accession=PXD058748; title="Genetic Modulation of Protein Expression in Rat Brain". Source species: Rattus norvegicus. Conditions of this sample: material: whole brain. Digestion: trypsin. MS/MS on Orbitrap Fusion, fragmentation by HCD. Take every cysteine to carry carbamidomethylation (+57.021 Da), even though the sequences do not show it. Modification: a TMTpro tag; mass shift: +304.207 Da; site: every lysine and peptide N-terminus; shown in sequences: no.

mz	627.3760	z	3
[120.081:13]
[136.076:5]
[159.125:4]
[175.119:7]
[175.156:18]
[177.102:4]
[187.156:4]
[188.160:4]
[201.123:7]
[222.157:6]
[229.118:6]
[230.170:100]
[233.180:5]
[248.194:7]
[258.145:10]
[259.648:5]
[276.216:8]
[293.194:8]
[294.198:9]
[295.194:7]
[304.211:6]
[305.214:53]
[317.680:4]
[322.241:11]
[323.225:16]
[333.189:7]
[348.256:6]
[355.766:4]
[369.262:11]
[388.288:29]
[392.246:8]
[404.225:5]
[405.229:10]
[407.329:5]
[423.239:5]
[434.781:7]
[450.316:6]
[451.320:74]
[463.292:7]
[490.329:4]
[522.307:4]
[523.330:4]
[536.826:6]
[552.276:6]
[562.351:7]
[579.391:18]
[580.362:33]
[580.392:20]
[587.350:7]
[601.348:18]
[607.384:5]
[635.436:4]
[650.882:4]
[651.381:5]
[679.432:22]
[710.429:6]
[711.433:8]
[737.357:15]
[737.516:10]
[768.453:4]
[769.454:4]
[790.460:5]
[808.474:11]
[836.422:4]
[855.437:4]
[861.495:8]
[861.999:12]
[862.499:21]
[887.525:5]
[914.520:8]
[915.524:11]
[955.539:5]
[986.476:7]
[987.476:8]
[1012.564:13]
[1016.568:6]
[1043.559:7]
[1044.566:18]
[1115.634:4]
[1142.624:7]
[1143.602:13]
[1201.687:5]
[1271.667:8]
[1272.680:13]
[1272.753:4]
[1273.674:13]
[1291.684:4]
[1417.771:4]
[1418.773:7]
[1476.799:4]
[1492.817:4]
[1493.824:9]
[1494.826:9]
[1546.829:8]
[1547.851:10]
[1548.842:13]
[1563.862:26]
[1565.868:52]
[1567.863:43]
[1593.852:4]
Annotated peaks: imm. F 120.081; intact tag 305.214; b1++ 369.262; b2++ 434.781; y1 451.320; b3++ 463.292; b4++ 536.826; y2-H2O 562.351; y2 580.362; b5++ 601.348; b6++ 650.882; b6++ isotope 651.381; y3 679.432; b1 737.516; y4-H2O 790.460; y4 808.474; y5 955.539; y6 1012.564; y7 1143.602; b5 1201.687
Peptide call: KMGFEVEK - near certain, 99%
Mods: only the fixed ones
Elemental formula: C67[13C]21H145N13[15N]6O22S
Precursor error: +0.1 ppm
Precursor neutral mass: 1879.106 Da